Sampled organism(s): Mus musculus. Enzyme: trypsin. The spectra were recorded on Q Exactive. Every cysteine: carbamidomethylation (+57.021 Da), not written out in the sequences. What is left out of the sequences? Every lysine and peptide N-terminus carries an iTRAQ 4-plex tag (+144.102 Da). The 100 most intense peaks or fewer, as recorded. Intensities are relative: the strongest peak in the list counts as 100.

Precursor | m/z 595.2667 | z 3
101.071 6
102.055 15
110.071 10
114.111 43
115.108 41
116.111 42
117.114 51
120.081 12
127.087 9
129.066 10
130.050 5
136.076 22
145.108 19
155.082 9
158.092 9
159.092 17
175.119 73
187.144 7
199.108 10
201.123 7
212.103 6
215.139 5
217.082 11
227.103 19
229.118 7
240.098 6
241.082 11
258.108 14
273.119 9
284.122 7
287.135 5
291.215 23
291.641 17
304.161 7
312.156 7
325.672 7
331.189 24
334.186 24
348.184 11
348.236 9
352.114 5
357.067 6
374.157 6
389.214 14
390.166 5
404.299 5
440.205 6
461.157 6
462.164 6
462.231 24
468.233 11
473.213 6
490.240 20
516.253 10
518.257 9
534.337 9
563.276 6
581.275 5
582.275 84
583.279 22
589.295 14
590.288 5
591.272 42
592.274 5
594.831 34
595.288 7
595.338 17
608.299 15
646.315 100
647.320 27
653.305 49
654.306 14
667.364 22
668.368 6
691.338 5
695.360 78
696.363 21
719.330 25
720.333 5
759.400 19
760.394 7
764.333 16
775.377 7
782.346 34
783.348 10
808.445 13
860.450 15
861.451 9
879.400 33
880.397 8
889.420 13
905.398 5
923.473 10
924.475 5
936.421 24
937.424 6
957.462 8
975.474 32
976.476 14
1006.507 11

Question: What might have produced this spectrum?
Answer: WMEQEGPEYWER 0.99

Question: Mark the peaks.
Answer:
imm(Q): 101.071
imm(E): 102.055
reporter ion: 114.111
reporter ion: 115.108
reporter ion: 116.111
reporter ion: 117.114
imm(Y): 136.076
cleaved tag: 145.108
y1-17: 158.092
imm(W): 159.092
y1: 175.119
int. EGP: 284.122
y2-17: 287.135
y2: 304.161
b1: 331.189
int. PEY: 390.166
y6^2: 440.205
b2: 462.231
y3-17: 473.213
y3: 490.240
a3: 563.276
b3: 591.272
b3 M+1: 592.274
y4: 653.305
y4 M+1: 654.306
a4: 691.338
b4: 719.330
b4 M+1: 720.333
y5-18: 764.333
y5: 782.346
y5 M+1: 783.348
y6: 879.400
y6 M+1: 880.397
b6: 905.398
y7: 936.421
y7 M+1: 937.424

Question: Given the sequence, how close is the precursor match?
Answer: Calc. m/z 595.2671, error -0.6 ppm.